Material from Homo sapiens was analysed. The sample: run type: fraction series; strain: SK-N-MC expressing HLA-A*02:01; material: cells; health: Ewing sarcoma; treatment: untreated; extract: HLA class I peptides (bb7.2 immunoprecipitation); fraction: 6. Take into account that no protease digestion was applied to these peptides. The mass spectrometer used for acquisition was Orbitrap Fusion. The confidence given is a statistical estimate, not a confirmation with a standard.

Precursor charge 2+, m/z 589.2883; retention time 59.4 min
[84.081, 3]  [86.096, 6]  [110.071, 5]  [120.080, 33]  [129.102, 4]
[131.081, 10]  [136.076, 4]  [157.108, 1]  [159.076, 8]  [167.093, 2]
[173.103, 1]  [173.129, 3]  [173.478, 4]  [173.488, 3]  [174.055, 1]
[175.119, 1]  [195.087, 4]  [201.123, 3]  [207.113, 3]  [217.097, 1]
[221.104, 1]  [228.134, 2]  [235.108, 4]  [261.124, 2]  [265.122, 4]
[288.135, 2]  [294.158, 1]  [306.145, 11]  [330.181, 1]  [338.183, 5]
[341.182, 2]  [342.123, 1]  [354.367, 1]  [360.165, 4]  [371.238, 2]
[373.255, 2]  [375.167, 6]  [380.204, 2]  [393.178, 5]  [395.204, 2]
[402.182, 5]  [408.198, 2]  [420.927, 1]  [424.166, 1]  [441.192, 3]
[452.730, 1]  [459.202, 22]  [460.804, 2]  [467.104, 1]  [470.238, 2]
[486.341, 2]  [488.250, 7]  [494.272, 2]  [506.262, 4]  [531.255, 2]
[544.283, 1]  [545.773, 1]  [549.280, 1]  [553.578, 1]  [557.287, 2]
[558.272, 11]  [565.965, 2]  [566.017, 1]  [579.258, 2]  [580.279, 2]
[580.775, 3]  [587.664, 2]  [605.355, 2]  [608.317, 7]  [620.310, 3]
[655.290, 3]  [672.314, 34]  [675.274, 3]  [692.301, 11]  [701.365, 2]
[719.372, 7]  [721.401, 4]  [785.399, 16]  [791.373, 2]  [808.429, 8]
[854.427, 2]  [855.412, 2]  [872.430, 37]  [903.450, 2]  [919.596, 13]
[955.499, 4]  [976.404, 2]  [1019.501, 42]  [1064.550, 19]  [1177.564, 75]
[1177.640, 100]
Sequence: SAFSINVGHM[Oxidation]V, probability 99%
Modifications: oxidation on M10 | Molecular formula: C51H80N14O16S | Monoisotopic mass: 1176.5597 Da | Explained intensity: 66% | Backbone bonds with an ion: 9 of 10 | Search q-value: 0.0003 | From protein: Zinc finger protein 281 (ZNF281, Q9Y2X9) | Taxon: Homo sapiens | Measured neutral mass: 1176.562 Da
Matched peaks: 86.096 -> imm. L/I | 110.071 -> imm. H | 120.080 -> imm. F | 131.081 -> a2 | 159.076 -> b2 | 167.093 -> int. GH-CO | 195.087 -> int. GH | 201.123 -> y2-CH4SO | 207.113 -> int. FS-CO | 217.097 -> int. FS-H2O | 228.134 -> int. IN | 235.108 -> int. FS | 265.122 -> y2 | 288.135 -> b3-H2O | 294.158 -> int. VGH | 306.145 -> b3 | 338.183 -> y3-CH4SO | 342.123 -> int. GHM[Oxidation] | 375.167 -> b4-H2O | 393.178 -> b4 | 395.204 -> y4-CH4SO | 402.182 -> y3 | 408.198 -> int. NVGH | 441.192 -> y4-H2O | 459.202 -> y4 | 488.250 -> b5-H2O | 494.272 -> y5-CH4SO | 506.262 -> b5 | 545.773 -> y10++ | 557.287 -> prec-CH4SO++ | 558.272 -> y5 | 580.279 -> prec-H2O++ | 580.775 -> prec-NH3++ | 608.317 -> y6-CH4SO | 620.310 -> b6 | 655.290 -> y6-NH3 | 672.314 -> y6 | 701.365 -> b7-H2O | 719.372 -> b7 | 721.401 -> y7-CH4SO | 785.399 -> y7 | 808.429 -> y8-CH4SO | 854.427 -> y8-H2O | 855.412 -> y8-NH3 | 872.430 -> y8 | 955.499 -> y9-CH4SO | 1019.501 -> y9 | 1177.564 -> prec